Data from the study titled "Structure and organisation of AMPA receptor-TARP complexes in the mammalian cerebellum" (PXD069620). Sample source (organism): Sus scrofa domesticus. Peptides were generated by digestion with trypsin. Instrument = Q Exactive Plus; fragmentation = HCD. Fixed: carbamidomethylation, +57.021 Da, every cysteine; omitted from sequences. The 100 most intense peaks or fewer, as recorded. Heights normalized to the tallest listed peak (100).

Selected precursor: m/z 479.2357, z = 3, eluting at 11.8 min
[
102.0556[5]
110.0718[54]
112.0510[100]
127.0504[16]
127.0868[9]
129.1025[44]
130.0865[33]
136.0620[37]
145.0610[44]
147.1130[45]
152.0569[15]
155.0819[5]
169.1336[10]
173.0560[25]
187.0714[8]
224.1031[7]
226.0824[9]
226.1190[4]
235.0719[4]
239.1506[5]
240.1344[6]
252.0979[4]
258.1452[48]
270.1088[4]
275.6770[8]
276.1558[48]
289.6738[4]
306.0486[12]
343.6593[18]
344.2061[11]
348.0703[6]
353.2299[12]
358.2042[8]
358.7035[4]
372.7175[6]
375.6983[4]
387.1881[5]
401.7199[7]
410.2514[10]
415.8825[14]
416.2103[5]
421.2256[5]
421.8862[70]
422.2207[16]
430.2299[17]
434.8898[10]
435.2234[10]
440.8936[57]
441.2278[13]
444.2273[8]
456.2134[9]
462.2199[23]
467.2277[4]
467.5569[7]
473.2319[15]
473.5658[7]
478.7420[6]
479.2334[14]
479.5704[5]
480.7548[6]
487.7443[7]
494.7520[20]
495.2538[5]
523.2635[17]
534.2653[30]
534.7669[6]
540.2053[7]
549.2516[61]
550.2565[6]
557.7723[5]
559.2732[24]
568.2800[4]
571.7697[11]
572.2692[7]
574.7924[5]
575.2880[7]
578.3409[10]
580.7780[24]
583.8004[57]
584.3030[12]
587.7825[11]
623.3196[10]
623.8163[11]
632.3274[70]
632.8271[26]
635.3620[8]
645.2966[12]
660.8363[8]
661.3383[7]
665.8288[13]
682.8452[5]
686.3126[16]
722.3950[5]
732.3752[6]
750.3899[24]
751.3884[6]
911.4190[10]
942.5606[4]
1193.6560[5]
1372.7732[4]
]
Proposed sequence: DGPVRPQHSGEEK (99%)
Modified residues: none; Formula: C59H94N20O22; Intensity explained: 69%; Bond coverage: 10 of 12; Observed mass: 1434.685 Da; Stretches of unproven order: P6-Q7, G10-E11
Annotated peaks: y1 at 147.11, y2 at 276.16, y4 at 462.22, y5 at 549.25, y6 at 686.31, y6^2 at 343.66, y8 at 911.42, y8^2 at 456.21, y9^2 at 534.27, y10^2 at 583.80, y11^2 at 632.33, y11^3 at 421.89, y12^2 at 660.84, y12^3 at 440.89, b2 at 173.06, b3 at 270.11, b7 at 750.39, b7^2 at 375.70, b8^2 at 444.23, b9^2 at 487.74, b11^2 at 580.78, b12^2 at 645.30, y1-H2O at 129.10, y1-NH3 at 130.09, y2-H2O at 258.15, y3-H2O at 387.19, y10-H2O^2 at 574.79, y10-NH3^2 at 575.29, y11-H2O^2 at 623.32, y11-NH3^2 at 623.82, b3-H2O at 252.10, b7-H2O at 732.38, b11-H2O^2 at 571.77, a2 at 145.06, a7 at 722.40, parent-H2O^3 at 473.23, parent^3 at 479.23, int(GP-CO) at 127.09, int(GP) at 155.08, int(GE) at 187.07, int(PQ) at 226.12, int(PVR) at 353.23, int(GPVR) at 410.25, int(PVRPQ) at 578.34, immonium E at 102.06, immonium H at 110.07, y11^3 iso1 at 422.22, y12^3 iso1 at 441.23, parent-H2O^3 iso1 at 473.57, parent^3 iso1 at 479.57, y9^2 iso1 at 534.77, y5 iso1 at 550.26, b11-H2O^2 iso1 at 572.27, y10^2 iso1 at 584.30, y11^2 iso1 at 632.83, y12^2 iso1 at 661.34, b7 iso1 at 751.39